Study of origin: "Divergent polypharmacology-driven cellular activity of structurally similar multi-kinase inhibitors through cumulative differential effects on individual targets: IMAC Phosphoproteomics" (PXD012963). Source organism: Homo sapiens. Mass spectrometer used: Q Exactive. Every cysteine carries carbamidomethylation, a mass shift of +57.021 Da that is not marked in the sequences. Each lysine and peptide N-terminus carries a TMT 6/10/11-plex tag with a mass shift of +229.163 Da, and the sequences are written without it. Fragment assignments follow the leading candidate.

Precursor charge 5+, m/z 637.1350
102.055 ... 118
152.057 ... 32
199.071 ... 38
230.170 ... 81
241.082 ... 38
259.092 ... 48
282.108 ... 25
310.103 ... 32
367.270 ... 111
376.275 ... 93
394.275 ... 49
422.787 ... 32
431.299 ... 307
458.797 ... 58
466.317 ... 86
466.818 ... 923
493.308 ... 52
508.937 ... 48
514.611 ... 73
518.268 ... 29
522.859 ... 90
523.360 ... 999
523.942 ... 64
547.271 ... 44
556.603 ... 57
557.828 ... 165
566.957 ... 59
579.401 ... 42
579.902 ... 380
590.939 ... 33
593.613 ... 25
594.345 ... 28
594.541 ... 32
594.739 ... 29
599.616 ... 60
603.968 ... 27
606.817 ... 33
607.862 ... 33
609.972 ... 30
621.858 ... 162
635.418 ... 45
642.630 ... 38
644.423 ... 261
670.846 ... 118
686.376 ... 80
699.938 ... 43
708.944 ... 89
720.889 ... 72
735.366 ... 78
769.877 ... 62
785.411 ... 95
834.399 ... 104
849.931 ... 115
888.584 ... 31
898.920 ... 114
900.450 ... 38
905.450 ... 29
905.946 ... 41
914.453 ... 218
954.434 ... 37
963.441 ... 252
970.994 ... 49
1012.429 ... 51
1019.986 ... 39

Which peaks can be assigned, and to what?
y5^2 523.360; y4^2 466.818; y6^2 579.902; y3^2 431.299; y7^2 644.423; b12-H3PO4^2 963.441; b6-H3PO4^2 557.828; b7-H3PO4^2 621.858; imm. E 102.055; b7^2 670.846; b11-H3PO4^2 898.920; y2^2 367.270; b10-H3PO4^2 834.399; y1 376.275; y8^2 708.944; whole tag 230.170; b8-H3PO4^2 686.376; b8^2 735.366; b9-H3PO4^2 769.877; b4^2 458.797; b5-H3PO4^2 493.308; b12^2 1012.429; b3^2 394.275; internal EE 259.092; y7-H2O^2 635.418; y8-H2O^2 699.938; b13-H3PO4^2 1019.986; internal EE-H2O 241.082; b6^2 606.817; y3-NH3^2 422.787

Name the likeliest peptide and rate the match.
SLKES(ph)EQES(ph)EEEILAQKK (confidence 90%) / S(ph)LKESEQES(ph)EEEILAQKK (confidence 10%)
The peaks do not settle the modification site.

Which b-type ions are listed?
b3, b4, b6, b7, b8 and b12.

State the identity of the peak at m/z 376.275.
At m/z 376.275: y1, corresponding to the last residue (K), charge 1+.

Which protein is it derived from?
HIRA-interacting protein 3 (HIRIP3, Q9BW71), residues 219 to 236.

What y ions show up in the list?
y1, y2, y3, y4, y5, y6, y7 and y8.